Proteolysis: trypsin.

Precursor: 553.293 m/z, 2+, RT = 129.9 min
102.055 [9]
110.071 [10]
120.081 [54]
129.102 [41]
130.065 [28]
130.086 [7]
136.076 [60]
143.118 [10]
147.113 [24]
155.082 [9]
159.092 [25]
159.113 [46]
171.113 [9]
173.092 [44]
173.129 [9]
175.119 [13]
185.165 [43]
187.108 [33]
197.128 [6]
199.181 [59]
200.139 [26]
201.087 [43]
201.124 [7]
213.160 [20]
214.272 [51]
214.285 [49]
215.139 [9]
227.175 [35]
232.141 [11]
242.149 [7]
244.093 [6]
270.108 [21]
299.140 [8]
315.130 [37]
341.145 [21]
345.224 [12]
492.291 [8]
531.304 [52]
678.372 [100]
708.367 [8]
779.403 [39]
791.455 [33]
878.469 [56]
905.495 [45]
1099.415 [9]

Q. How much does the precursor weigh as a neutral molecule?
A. 1104.571 Da. Working: subtract the proton mass 1.00728 from the m/z, then multiply by 2.

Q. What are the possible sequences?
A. AENLFWLGR (prob. 99%)

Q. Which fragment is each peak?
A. imm(E) at 102.06; imm(F) at 120.08; imm(W) at 159.09; a(2) at 173.09; y(1) at 175.12; b(2) at 201.09; y(2) at 232.14; b(3) at 315.13; y(3) at 345.22; y(4) at 531.30; y(5) at 678.37; y(6) at 791.46; y(7) at 905.50

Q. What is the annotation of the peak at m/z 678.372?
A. The annotation at m/z 678.372 is y(5), which stands for the last 5 residues (FWLGR), charge 1+.

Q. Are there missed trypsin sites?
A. No, none.

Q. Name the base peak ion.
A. m/z 678.372 = y(5); the last 5 residues (FWLGR), charge 1+.